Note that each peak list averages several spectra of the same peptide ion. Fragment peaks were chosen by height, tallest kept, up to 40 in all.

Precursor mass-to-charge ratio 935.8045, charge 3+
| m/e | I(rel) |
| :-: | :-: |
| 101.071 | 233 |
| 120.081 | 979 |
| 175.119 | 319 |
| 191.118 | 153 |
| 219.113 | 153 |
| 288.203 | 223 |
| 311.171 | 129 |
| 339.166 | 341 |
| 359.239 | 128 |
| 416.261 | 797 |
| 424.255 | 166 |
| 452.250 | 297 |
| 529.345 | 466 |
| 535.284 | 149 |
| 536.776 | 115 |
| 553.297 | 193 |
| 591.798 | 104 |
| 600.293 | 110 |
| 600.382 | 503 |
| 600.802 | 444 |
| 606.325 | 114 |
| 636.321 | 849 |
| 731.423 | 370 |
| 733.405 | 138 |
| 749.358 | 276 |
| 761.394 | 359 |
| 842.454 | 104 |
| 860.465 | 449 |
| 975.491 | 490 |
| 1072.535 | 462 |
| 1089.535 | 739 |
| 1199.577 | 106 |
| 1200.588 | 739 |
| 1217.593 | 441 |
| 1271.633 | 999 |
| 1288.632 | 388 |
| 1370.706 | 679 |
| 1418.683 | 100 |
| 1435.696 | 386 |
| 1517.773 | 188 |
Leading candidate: Q[-17.0265]NLLTAHPDVQAVFAQNDEMALGALR
Chance of being right: 99%
Other contenders: nothing close
Modifications: cyclisation to pyroglutamate on Q1
Molecular formula: C122H193N35O39S
Monoisotopic mass: 2804.3916 Da
Bonds covered: 20 of 25
Matched peaks:
175.119 → y1
288.203 → y2
359.239 → y3
416.261 → y4
529.345 → y5
600.382 → y6
731.423 → y7
860.465 → y8
975.491 → y9
1089.535 → y10
1217.593 → y11
1288.632 → y12
1435.696 → y13
339.166 → b3
452.250 → b4
553.297 → b5
761.394 → b7
1072.535 → b10
536.776 → b10²⁺
1200.588 → b11
600.802 → b11²⁺
1271.633 → b12
636.321 → b12²⁺
1370.706 → b13
1517.773 → b14
842.454 → y8-H2O
1199.577 → y11-H2O
600.293 → y11-H2O²⁺
1418.683 → y13-NH3
535.284 → b5-H2O
606.325 → b6-H2O
591.798 → b11-H2O²⁺
311.171 → a3
424.255 → a4
733.405 → a7
191.118 → int. FA-CO
219.113 → int. FA
101.071 → Q immonium
120.081 → F immonium

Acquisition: Sample from Escherichia coli. The spectra were recorded with HCD fragmentation.